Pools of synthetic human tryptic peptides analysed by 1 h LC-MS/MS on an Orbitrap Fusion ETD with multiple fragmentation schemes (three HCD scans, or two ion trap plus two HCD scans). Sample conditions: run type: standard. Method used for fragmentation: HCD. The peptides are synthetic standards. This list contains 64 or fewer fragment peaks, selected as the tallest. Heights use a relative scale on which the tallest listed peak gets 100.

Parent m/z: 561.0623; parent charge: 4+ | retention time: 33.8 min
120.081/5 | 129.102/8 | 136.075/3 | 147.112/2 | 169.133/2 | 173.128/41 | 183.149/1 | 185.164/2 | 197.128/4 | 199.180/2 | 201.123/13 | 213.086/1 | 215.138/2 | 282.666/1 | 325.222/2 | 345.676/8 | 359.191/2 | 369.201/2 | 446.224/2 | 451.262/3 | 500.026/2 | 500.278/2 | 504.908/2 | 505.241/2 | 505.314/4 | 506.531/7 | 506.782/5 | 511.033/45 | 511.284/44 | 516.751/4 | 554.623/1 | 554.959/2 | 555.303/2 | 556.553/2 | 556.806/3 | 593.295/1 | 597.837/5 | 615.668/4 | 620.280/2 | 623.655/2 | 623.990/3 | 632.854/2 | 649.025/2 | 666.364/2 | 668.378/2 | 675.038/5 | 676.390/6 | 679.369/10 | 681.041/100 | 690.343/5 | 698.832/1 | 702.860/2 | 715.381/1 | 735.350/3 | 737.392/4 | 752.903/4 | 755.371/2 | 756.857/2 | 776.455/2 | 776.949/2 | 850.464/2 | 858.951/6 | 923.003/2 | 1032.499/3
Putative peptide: SLPVKPSKMLKPSGTPFSPDK - almost certain
Mods: none
Chemical formula: C102H169N25O29S
Mass error: -1.7 ppm
Intensity explained: 75%
Neutral mass: 2240.220 Da
Residues whose order the peaks leave open: S1-L2, P3-V4, P6-K8, M9-K11, P12-T15, P19-D20
Peaks accounted for: 120.081 (imm(F)); 129.102 (y1-H2O); 147.112 (y1); 169.133 (int PV-CO); 173.128 (a2); 197.128 (int PV); 201.123 (b2); 213.086 (int PD); 325.222 (int PVK); 345.676 (y6^2+); 359.191 (y3); 446.224 (y4); 511.033 (y19^4+); 511.284 (y19^4+ iso1); 516.751 (y10^2+); 556.806 (parent-NH3^4+); 593.295 (y5); 615.668 (y17^3+); 681.041 (y19^3+); 690.343 (y6); 702.860 (y13^2+); 776.455 (b15^2+); 776.949 (b15^2+ iso1); 858.951 (y16^2+); 923.003 (y17^2+); 1032.499 (y10)